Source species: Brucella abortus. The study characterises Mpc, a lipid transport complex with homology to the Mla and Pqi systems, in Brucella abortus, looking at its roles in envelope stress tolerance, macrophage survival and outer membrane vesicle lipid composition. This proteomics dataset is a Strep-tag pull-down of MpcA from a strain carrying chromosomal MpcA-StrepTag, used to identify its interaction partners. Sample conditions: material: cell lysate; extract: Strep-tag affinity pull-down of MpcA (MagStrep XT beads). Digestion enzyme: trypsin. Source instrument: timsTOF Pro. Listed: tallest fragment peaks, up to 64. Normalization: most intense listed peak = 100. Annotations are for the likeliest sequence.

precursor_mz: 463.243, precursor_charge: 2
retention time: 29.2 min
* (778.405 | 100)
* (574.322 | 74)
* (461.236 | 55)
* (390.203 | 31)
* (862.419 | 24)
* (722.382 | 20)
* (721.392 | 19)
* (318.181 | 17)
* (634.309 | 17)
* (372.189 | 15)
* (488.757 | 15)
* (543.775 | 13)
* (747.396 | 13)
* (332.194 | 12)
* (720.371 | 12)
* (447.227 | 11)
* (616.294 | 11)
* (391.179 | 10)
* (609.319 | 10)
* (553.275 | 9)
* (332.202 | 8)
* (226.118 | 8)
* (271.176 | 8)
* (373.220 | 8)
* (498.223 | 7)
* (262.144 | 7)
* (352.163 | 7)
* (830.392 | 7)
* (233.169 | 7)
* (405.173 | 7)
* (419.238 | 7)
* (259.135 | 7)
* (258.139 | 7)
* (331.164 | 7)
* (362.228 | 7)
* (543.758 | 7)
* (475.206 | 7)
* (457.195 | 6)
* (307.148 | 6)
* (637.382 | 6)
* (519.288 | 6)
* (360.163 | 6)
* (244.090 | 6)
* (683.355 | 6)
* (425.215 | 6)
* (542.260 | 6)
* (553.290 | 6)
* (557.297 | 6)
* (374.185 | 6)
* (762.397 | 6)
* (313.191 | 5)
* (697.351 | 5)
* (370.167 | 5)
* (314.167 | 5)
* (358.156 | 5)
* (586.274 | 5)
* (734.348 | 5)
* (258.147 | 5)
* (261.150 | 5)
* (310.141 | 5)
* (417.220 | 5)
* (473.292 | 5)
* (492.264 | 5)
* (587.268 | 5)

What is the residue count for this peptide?
A total of 8 residues.

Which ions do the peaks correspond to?
internal-GFI at 318.181 | b3+ at 352.163 | y3-H2O+ at 372.189 | y3+ at 390.203 | y4+ at 461.236 | y5-NH3+ at 557.297 | y5+ at 574.322 | y6+ at 721.392 | y7+ at 778.405

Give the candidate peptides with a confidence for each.
* FGFIAENK (confidence 99%)